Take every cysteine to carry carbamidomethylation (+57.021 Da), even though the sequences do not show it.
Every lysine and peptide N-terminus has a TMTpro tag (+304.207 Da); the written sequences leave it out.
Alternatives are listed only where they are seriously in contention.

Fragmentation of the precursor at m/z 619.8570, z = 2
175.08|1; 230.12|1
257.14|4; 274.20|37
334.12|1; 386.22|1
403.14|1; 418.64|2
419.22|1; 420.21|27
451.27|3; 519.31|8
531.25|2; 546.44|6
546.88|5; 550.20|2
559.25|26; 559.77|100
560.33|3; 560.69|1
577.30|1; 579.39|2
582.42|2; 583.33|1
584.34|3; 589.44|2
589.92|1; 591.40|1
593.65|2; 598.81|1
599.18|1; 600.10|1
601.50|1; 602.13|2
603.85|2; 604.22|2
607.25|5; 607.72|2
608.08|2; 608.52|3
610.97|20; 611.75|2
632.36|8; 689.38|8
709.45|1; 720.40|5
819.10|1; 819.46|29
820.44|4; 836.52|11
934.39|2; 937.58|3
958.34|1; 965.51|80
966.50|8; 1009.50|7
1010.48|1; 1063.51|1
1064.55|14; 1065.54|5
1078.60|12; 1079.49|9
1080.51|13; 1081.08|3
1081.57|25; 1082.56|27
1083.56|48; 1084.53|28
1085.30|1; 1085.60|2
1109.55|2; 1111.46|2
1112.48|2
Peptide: DVLGFEVR
Est. probability: 0.99
Modified residues: only the fixed ones; Calculated mass: 1237.6991 Da; Matched intensity: 42%; Protein match: Putative lyase (KY5_7978, A0A291QN96); Location: 24-31; Order not shown by the fragments: none
Ions assigned: b6 at 965.51, y2 at 274.20, y7 at 819.46, b1 at 420.21, precursor-H2O++ at 610.97, b7 at 1064.55, b5 at 836.52, b6 iso1 at 966.50, b2 at 519.31, b4 at 689.38, b3 at 632.36, b7 iso1 at 1065.54, y6 at 720.40, y5 at 607.25, y2-NH3 at 257.14, y7 iso1 at 820.44, a6 at 937.58, y4 at 550.20

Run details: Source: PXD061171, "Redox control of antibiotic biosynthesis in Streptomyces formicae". The sample was sourced from Streptomyces formicae. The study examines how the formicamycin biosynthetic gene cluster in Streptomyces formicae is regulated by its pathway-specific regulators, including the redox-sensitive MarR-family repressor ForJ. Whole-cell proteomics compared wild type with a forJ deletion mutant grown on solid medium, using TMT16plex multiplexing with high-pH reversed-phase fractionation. Experimental condition: material: whole-cell biomass; medium: SFM agar; time: 5 days growth. The proteins had been digested by trypsin. The fragmentation method was CID, and the measurements were made on Orbitrap Eclipse. Low-resolution MS/MS; allow 0.5 m/z on fragment masses.